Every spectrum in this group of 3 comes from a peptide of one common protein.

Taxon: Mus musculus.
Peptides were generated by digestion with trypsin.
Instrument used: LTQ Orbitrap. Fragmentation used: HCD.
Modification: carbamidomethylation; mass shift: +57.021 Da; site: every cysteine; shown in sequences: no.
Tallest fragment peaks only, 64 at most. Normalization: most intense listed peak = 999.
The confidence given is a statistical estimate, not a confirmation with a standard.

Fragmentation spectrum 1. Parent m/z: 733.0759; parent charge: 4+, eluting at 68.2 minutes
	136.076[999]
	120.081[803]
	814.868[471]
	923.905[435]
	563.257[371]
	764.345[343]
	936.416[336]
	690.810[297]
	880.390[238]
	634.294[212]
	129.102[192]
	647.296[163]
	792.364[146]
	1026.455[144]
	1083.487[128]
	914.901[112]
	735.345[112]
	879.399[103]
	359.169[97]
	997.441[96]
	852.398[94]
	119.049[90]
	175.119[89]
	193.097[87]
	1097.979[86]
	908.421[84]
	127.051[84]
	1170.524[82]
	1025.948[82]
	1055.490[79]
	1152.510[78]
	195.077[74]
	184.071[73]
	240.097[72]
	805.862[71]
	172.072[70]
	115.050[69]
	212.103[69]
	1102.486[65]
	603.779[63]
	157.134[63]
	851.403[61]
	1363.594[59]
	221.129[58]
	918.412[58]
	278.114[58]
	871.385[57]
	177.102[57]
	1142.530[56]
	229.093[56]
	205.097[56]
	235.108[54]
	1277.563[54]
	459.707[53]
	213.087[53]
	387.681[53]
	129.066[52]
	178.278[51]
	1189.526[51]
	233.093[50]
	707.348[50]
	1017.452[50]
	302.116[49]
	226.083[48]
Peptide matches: {"RGSFDATGSGFSMTFSSSSYSSSGYGRR": "99%"}
What each peak is: 175.12 [y1] | 603.78 [y11++] | 647.30 [y12++] | 690.81 [y13++] | 764.35 [y14++] | 814.87 [y15++] | 880.39 [y16++] | 923.91 [y17++] | 997.44 [y18++] | 1025.95 [y19++] | 1097.98 [y21++] | 563.26 [b5] | 634.29 [b6] | 735.35 [b7] | 792.36 [b8] | 879.40 [b9] | 936.42 [b10] | 1083.49 [b11] | 1170.52 [b12] | 852.40 [y8-NH3] | 1102.49 [y10-NH3] | 1189.53 [y11-NH3] | 1363.59 [y13-NH3] | 805.86 [y15-H2O++] | 871.39 [y16-H2O++] | 914.90 [y17-H2O++] | 359.17 [b7-H2O++] | 387.68 [b8-H2O++] | 918.41 [b10-H2O] | 459.71 [b10-H2O++] | 1152.51 [b12-H2O] | 707.35 [a7] | 851.40 [a9] | 908.42 [a10] | 1055.49 [a11] | 1142.53 [a12] | 177.10 [internal GF-CO] | 205.10 [internal GF] | 233.09 [internal MT] | 235.11 [internal SF] | 278.11 [internal GYG] | 120.08 [imm F] | 136.08 [imm Y] | 1026.46 [y19++ iso1]

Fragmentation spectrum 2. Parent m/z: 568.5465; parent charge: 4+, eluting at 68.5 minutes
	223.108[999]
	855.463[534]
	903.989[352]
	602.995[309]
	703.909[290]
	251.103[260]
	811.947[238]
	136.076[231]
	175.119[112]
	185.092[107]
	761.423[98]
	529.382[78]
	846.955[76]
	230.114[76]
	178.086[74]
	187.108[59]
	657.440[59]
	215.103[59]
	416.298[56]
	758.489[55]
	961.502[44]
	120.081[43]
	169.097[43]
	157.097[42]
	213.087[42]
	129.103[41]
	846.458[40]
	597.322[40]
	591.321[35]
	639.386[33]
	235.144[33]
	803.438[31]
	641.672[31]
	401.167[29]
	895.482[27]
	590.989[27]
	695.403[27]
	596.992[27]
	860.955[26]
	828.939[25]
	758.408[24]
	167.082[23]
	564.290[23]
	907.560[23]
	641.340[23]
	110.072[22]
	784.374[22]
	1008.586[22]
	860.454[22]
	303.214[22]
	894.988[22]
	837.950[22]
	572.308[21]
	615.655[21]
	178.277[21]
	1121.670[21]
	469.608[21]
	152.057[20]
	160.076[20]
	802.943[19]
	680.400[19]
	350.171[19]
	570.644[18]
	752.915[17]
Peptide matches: {"SYVDPSTDERLSYTQLLKR": "99%"}
What each peak is: 175.12 [y1] | 303.21 [y2] | 416.30 [y3] | 529.38 [y4] | 657.44 [y5] | 758.49 [y6] | 1008.59 [y8] | 1121.67 [y9] | 639.39 [y10++] | 703.91 [y11++] | 469.61 [y11+++] | 761.42 [y12++] | 811.95 [y13++] | 855.46 [y14++] | 570.64 [y14+++] | 903.99 [y15++] | 603.00 [y15+++] | 961.50 [y16++] | 641.34 [y16+++] | 251.10 [b2] | 350.17 [b3] | 695.40 [y11-NH3++] | 752.92 [y12-NH3++] | 802.94 [y13-H2O++] | 803.44 [y13-NH3++] | 846.46 [y14-H2O++] | 846.96 [y14-NH3++] | 894.99 [y15-H2O++] | 895.48 [y15-NH3++] | 223.11 [a2] | 564.29 [precursor-NH3++++] | 157.10 [internal PS-CO] | 167.08 [internal PS-H2O] | 185.09 [internal PS] | 187.11 [internal VD-CO] | 213.09 [internal DP] | 215.10 [internal VD] | 230.11 [internal TQ] | 401.17 [internal DPST] | 136.08 [imm Y] | 641.67 [y16+++ iso1]

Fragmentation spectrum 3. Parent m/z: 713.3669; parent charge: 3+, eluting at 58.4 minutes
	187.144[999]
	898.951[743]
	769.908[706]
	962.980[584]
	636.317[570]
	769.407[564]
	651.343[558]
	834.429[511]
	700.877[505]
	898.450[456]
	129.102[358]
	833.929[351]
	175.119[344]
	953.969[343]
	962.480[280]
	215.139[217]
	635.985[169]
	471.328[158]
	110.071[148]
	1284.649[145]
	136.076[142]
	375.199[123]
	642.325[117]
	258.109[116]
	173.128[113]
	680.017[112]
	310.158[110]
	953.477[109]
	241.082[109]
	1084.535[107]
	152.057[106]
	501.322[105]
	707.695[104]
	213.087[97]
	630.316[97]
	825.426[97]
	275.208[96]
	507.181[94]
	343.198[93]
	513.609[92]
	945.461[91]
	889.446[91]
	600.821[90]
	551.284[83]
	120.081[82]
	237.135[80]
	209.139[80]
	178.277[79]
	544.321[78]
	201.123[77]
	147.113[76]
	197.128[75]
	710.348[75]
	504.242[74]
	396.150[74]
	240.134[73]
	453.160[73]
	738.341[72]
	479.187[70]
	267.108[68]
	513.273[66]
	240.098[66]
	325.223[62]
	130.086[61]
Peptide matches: {"TLQEEHVTVAQLREEAER": "99%"}
What each peak is: 175.12 [y1] | 375.20 [y3] | 504.24 [y4] | 551.28 [y9++] | 600.82 [y10++] | 651.34 [y11++] | 700.88 [y12++] | 769.41 [y13++] | 833.93 [y14++] | 898.45 [y15++] | 962.48 [y16++] | 215.14 [b2] | 343.20 [b3] | 738.34 [b6] | 1084.54 [y9-NH3] | 1284.65 [y11-NH3] | 889.45 [y15-H2O++] | 953.48 [y16-H2O++] | 953.97 [y16-NH3++] | 197.13 [b2-H2O] | 187.14 [a2] | 710.35 [a6] | 707.70 [precursor-NH3+++] | 173.13 [internal VT-CO] | 201.12 [internal VT] | 209.14 [internal HV-CO] | 237.14 [internal HV] | 240.10 [internal QE-H2O] | 258.11 [internal QE] | 267.11 [internal EH] | 396.15 [internal EEH] | 110.07 [imm H] | 769.91 [y13++ iso1] | 834.43 [y14++ iso1] | 898.95 [y15++ iso1] | 962.98 [y16++ iso1]

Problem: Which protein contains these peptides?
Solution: Plectin (Plec, Q9QXS1).